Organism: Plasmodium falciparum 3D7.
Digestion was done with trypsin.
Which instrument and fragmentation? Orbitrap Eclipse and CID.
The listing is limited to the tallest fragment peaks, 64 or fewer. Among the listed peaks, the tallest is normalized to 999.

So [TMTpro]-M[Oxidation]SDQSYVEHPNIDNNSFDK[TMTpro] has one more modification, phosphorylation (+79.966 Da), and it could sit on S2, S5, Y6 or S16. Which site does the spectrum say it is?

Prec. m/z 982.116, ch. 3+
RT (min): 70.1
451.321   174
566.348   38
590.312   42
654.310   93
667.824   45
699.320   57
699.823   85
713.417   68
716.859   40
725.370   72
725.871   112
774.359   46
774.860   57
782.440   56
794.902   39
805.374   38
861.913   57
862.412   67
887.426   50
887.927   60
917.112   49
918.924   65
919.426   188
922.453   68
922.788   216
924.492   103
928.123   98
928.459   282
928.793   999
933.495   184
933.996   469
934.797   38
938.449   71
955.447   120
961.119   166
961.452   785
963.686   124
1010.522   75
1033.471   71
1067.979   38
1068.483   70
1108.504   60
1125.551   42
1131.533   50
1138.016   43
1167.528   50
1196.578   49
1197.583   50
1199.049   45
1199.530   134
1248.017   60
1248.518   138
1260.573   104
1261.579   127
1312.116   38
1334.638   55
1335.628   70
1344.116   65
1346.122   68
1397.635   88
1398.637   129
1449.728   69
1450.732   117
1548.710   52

Assigned site S16: [TMTpro]-M[Oxidation]SDQSYVEHPNIDNNS[Phospho]FDK[TMTpro]. b13++ at 918.924, b8 at 1260.573 and b9 at 1397.635 can be matched with the modification on S16, but not with it on Y6. Modification at S16 explains b13++ at 918.924, b8 at 1260.573 and b9 at 1397.635; modification at S5 does not. Checked against b3 at 654.310, b8 at 1260.573 and b9 at 1397.635: S16 fits, no fit for S2.

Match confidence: confident
Fragment annotation: 451.321 (y1), 566.348 (y2), 590.312 (b3-CH4SO), 654.310 (b3), 699.320 (b9++), 699.823 (b9++ isotope), 713.417 (y3), 725.370 (y10-H3PO4++), 725.871 (y10-H3PO4++ isotope), 774.359 (y10++), 774.860 (y10++ isotope), 782.440 (y4-H3PO4), 862.412 (y4-H2O), 918.924 (b13++), 1010.522 (y6-H3PO4), 1108.504 (y6), 1125.551 (y7-H3PO4), 1131.533 (b7), 1196.578 (b8-CH4SO), 1197.583 (b8-CH4SO isotope), 1260.573 (b8), 1261.579 (b8 isotope), 1397.635 (b9), 1398.637 (b9 isotope), 1449.728 (y10-H3PO4), 1450.732 (y10-H3PO4 isotope)